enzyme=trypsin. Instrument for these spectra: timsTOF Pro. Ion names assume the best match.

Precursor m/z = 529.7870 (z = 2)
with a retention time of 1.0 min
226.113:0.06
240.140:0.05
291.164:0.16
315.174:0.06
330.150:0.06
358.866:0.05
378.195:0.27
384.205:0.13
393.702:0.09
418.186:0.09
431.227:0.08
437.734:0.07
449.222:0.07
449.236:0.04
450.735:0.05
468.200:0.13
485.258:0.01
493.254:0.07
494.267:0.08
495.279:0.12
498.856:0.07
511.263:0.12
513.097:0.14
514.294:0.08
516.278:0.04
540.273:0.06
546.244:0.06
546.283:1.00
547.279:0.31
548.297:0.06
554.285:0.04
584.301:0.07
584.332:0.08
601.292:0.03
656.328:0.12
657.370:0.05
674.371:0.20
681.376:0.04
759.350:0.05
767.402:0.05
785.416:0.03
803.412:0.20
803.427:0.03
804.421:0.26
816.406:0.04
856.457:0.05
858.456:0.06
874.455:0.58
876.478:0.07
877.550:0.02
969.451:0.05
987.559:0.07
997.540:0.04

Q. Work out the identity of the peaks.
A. 291.164 = y3; 378.195 = y4; 449.236 = y5; 546.283 = y6; 674.371 = y7; 803.427 = y8; 874.455 = y9; 437.734 = y9++; 987.559 = y10; 494.267 = y10++; 681.376 = b7; 431.227 = y5-H2O; 785.416 = y8-H2O; 393.702 = y8-NH3++; 856.457 = y9-H2O; 485.258 = y10-H2O++

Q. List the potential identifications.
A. ALAEKPASSGK
Assignment confidence: secure

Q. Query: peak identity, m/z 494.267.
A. At m/z 494.267: y10++, corresponding to the last 10 residues (LAEKPASSGK), charge 2+.